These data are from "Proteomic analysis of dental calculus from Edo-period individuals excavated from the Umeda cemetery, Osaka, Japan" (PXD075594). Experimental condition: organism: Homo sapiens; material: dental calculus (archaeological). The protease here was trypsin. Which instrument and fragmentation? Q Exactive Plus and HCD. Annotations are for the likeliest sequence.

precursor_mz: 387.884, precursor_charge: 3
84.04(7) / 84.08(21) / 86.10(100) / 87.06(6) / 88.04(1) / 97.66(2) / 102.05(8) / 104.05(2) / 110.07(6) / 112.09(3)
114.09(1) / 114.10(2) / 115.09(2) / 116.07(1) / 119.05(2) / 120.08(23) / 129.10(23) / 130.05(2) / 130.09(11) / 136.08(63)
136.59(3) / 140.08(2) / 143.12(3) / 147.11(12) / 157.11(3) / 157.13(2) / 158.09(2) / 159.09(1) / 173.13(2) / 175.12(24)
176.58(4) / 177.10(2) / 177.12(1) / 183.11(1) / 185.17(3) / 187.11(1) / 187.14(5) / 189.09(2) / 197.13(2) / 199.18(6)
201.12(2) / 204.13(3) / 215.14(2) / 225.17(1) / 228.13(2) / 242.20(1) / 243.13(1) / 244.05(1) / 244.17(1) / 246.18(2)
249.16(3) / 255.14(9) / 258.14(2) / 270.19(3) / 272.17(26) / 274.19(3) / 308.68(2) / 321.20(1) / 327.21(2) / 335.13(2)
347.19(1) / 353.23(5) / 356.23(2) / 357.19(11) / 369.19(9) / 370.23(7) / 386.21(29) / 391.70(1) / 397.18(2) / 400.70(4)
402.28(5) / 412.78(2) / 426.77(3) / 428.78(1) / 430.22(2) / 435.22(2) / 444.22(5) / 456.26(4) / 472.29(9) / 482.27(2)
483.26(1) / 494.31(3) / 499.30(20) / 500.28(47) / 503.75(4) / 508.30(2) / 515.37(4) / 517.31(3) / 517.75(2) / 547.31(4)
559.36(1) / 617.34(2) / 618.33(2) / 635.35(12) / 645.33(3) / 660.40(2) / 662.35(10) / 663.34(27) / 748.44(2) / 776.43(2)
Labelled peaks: 175.12 -> y1 +R, 272.17 -> y2 +P, 136.59 -> y2²⁺, 386.21 -> y3 +N, 499.30 -> y4 +L, 662.35 -> y5 +Y, 270.19 -> b2 +RI, 500.28 -> b4 +TE, 663.34 -> b5 +Y, 776.43 -> b6 +L, 157.11 -> y1-H2O, 158.09 -> y1-NH3, 255.14 -> y2-NH3, 369.19 -> y3-NH3, 353.23 -> b3-H2O, 177.12 -> b3-H2O²⁺, 482.27 -> b4-H2O, 645.33 -> b5-H2O, 242.20 -> a2, 472.29 -> a4, 635.35 -> a5, 748.44 -> a6, 187.14 -> internal IT-CO, 197.13 -> internal IT-H2O, 215.14 -> internal IT, 228.13 -> internal LN, 84.04 -> immonium E-H2O, 86.10 -> immonium L/I, 87.06 -> immonium N, 102.05 -> immonium E, 112.09 -> immonium R-NH3, 136.08 -> immonium Y
ID: RITEYLNPR (prob. 99%)
Modified residues: none
Chemical formula: C51H84N16O15
Backbone bonds with an ion: 6 of 8
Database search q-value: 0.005
Observed mass: 1160.630 Da
Order not fixed by the main ion series: R1-I2, T3-E4